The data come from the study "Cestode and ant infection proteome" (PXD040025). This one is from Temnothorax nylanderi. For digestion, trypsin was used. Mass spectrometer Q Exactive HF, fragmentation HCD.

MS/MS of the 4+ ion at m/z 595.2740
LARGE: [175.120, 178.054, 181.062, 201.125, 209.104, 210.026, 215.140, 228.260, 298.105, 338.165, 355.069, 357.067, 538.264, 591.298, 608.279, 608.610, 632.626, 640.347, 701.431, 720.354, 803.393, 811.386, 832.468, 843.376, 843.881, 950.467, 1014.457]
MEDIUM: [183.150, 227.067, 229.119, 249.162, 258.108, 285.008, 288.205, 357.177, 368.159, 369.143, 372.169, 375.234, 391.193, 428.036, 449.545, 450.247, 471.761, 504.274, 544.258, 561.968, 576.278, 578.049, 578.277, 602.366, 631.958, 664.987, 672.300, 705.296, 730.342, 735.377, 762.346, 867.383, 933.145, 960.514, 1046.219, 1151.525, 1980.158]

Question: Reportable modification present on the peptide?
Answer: Yes. To be listed: oxidation on M14.

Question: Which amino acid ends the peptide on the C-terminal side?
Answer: Residue: arginine (R).

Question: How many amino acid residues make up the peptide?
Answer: Its length is 20 residues.

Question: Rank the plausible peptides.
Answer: QDAAVAHYIEEHFM[+15.9949]ESLSER
Est. probability: 99%

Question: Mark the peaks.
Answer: 175.120: y1, 227.067: b2-17, 258.108: internal DAA, 298.105: b3-17, 338.165: b7-18^2+, 357.177: internal DAAV, 368.159: b4-18, 369.143: b4-17, 372.169: internal AHY, 391.193: y3, 504.274: y4, 538.264: b6-18, 591.298: y5, 608.279: y14^3+, 608.610: y14^3+ 13C, 631.958: y15^3+, 664.987: y16^3+, 705.296: y11^2+, 720.354: y6, 803.393: y7-64, 843.376: y13^2+, 843.881: y13^2+ 13C, 867.383: y7, 1014.457: y8, 1151.525: y9

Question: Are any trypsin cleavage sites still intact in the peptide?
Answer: No site was missed.

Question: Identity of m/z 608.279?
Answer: The annotation at m/z 608.279 is y14^3+, which stands for the last 14 residues (HYIEEHFMESLSER), charge 3+.